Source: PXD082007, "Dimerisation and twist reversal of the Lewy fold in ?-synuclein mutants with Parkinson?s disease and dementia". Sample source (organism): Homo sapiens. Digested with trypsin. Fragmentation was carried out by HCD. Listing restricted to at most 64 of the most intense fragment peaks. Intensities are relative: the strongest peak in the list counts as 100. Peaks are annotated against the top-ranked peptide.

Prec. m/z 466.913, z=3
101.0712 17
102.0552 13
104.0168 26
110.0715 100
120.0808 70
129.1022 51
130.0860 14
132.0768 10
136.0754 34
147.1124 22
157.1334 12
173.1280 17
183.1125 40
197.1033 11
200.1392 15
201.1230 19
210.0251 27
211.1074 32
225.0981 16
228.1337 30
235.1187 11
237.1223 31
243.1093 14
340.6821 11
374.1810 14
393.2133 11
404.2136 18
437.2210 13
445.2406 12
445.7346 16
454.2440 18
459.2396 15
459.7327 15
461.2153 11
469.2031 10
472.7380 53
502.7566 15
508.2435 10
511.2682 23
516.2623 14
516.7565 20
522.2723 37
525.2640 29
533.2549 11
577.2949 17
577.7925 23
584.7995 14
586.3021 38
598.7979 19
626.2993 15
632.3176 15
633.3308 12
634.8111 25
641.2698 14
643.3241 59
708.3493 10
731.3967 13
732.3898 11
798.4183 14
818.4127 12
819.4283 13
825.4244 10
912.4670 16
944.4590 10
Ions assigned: 110.0715 -> imm(H) | 120.0808 -> imm(F) | 643.3241 -> y(11)^2 | 472.7380 -> y(8)^2 | 586.3021 -> y(10)^2 | 522.2723 -> y(9)^2 | 211.1074 -> b(2)-NH3 | 237.1223 -> y(2) | 228.1337 -> b(2) | 634.8111 -> y(11)-NH3^2 | 577.7925 -> y(10)-NH3^2 | 101.0712 -> imm(Q) | 577.2949 -> y(10)-H2O^2 | 225.0981 -> internal-SH | 200.1392 -> a(2) | 243.1093 -> internal-NQ | 374.1810 -> y(3) | 437.2210 -> y(7)^2 | 461.2153 -> y(4) | 197.1033 -> internal-SH-CO | 944.4590 -> y(8)
Putative peptide: LNQVARQQSHFA (confidence 99%)
Molecular formula: C60H95N21O18 | Explained intensity: 46% | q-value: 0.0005 | From protein: Poly(rC)-binding protein 1 (PCBP1, Q15365) | Residues: 238-249 | Protein's organism: Homo sapiens | Neutral mass: 1397.717 Da | Cleavage: one end was not made by the enzyme